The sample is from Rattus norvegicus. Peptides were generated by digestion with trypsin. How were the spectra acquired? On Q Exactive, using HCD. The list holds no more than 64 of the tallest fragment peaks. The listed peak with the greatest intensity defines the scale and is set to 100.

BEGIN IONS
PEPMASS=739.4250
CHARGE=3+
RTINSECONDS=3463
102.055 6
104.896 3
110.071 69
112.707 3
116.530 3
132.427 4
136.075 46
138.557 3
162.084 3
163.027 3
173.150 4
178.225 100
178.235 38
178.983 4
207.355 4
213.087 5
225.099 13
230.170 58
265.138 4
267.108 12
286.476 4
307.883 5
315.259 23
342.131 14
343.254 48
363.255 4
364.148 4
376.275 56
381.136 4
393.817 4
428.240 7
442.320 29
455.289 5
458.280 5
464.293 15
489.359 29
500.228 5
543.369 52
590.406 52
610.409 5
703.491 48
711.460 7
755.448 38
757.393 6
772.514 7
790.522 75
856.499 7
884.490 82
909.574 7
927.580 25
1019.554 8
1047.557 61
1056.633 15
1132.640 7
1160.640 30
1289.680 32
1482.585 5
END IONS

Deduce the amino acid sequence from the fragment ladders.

Since the precursor at m/z 739.4250 has charge 3+, its neutral mass is 2215.253 Da.

y series, C-terminal residue first, counted from water plus a proton (19.018):
y1 376.275: +357.257 = K(+229.16)
y2 489.359: +113.084 = L/I
y3 590.406: +101.047 = T
y4 703.491: +113.085 = L/I
y5 790.522: +87.031 = S
y6 927.580: +137.058 = H
y7 1056.633: +129.053 = E
Between the last y ion and the whole peptide (MH+): 1159.63 = a stretch of undetermined residues

b ladder, starting at 1.007 for a proton, read from the N-terminus:
b1 343.254: +342.247 = L/I with the terminal +229.16
b2 442.320: +99.066 = V
b3 543.369: +101.049 = T
b5 755.448: +212.079 = maybe D + P; order not shown
b6 884.490: +129.042 = E
b7 1047.557: +163.067 = Y
b8 1160.640: +113.083 = L/I
b9 1289.680: +129.040 = E

Combined: [+229.1629]-LVT[gap 212.079]EYLEHSLTLK[+229.1629]. These steps give only the mass of each gap. L is written for L/I.

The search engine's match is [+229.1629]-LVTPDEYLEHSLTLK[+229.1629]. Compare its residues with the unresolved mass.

212.079: PD, 212.080 by calculation
Total: 2215.251 Da calculated, 2215.253 Da from the precursor.

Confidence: 0.99
Annotated peaks:
102.055: immonium E
110.071: immonium H
136.075: immonium Y
213.087: PD internal
225.099: HS internal
230.170: whole tag
267.108: EH internal
315.259: a_1
342.131: PDE internal
343.254: b_1
376.275: y_1
442.320: b_2
455.289: y_6-H2O²⁺
464.293: y_6²⁺
489.359: y_2
543.369: b_3
590.406: y_3
703.491: y_4
755.448: b_5
757.393: b_11²⁺
772.514: y_5-H2O
790.522: y_5
856.499: a_6
884.490: b_6
909.574: y_6-H2O
927.580: y_6
1019.554: a_7
1047.557: b_7
1056.633: y_7
1132.640: a_8
1160.640: b_8
1289.680: b_9